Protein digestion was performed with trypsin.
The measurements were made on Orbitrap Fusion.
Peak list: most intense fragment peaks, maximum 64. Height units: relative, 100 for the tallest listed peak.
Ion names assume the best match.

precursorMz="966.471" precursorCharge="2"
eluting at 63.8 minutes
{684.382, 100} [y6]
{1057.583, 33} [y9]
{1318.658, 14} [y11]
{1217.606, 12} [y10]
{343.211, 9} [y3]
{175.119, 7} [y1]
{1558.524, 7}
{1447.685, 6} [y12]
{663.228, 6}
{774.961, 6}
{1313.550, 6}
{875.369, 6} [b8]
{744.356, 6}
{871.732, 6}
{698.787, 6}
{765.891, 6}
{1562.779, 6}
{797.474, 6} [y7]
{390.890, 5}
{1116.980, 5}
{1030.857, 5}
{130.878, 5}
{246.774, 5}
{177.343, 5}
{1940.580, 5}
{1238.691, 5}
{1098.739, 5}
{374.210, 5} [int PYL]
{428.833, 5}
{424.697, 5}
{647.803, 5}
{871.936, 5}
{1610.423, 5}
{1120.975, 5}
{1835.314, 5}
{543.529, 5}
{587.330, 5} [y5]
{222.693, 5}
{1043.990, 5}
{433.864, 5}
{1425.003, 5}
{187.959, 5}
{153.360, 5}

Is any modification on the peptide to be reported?
Yes, the following: carbamidomethylation on C8.

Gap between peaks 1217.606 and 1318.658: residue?
Gap of 101.052 observed, consistent with residue mass 101.048 for threonine (T).

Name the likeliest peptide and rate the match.
VAEGQETC[Carbamidomethyl]PYLPPFPAR
Certainty: 99%

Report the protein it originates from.
Large ribosomal subunit protein mL38 (Mrpl38, Q8K2M0), residues 245 to 261.